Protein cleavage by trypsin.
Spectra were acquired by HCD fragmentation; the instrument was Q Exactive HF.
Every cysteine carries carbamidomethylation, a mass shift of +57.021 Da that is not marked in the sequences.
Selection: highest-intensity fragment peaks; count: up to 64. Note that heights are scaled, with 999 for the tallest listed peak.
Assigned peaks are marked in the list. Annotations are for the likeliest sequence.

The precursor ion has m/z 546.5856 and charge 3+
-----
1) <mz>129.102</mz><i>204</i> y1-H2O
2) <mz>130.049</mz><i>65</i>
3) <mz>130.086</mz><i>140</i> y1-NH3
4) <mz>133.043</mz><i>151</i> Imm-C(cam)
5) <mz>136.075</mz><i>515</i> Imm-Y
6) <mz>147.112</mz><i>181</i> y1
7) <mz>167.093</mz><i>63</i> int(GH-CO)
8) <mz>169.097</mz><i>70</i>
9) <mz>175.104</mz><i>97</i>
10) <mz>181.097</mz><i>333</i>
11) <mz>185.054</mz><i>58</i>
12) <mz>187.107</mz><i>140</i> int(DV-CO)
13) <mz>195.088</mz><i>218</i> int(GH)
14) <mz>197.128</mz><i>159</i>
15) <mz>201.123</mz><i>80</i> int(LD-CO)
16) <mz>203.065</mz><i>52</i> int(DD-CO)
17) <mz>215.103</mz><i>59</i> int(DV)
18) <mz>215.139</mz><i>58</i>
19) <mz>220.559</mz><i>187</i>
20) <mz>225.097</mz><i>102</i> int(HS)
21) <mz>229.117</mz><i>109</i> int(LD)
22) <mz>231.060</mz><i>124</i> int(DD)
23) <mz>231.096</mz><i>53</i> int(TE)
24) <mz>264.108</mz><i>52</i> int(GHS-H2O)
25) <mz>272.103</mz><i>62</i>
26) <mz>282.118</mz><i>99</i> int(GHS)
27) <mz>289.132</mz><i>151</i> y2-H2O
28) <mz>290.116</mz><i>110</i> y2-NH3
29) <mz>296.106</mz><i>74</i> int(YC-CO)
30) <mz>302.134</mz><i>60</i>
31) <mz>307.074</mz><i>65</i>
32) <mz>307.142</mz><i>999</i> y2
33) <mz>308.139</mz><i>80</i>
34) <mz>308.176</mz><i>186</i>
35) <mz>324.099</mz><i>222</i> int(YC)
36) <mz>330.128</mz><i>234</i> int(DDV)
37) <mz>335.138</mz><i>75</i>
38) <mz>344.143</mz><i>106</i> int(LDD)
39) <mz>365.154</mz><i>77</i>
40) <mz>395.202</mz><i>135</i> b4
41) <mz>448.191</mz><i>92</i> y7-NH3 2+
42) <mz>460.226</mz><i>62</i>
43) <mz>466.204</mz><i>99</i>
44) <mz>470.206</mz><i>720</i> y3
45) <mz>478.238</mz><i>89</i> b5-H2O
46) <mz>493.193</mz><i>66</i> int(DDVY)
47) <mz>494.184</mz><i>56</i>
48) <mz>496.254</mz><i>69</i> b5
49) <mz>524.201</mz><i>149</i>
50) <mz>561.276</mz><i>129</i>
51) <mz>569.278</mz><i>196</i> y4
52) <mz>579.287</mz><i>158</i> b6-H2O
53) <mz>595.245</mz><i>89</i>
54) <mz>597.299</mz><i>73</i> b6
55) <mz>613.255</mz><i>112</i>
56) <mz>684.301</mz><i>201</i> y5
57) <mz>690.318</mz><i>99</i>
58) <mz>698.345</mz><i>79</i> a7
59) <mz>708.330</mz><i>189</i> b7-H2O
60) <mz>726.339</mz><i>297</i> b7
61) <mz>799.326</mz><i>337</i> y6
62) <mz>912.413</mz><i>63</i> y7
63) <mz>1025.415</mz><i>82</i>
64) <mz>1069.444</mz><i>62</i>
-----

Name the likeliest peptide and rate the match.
{"IGHSTTELDDVYCK": "99%"}

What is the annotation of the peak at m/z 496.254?
m/z 496.254 is identified as b5, representing the first 5 residues (IGHST), charge 1+.